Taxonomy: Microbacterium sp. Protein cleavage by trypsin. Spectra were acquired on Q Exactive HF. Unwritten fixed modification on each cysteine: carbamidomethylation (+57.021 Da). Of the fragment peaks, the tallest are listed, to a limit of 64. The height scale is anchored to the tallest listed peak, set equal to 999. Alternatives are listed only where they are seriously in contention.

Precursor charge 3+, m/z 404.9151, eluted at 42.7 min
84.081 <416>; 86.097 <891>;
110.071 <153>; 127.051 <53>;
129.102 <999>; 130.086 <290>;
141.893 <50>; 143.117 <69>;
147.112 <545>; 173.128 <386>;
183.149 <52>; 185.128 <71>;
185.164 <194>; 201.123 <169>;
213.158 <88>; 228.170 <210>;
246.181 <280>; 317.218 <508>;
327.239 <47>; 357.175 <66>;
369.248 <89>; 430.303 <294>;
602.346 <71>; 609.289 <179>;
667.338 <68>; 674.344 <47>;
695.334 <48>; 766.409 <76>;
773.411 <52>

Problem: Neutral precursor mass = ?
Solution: The value is 1211.723 Da, the product of (m/z − 1.00728) and 3.

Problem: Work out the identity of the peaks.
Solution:
129.102: y_1-H2O
86.097: immonium L/I
147.112: y_1
317.218: y_3
84.081: immonium K-NH3
430.303: y_4
130.086: y_1-NH3
246.181: y_2
228.170: b_2
185.164: internal VL-CO
213.158: internal VL
766.409: b_8-NH3
602.346: y_6
185.128: internal IA
357.175: internal GDIA
773.411: y_8
327.239: b_3

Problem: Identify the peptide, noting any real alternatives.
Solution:
#1 VKVLGNGDIAVK - firm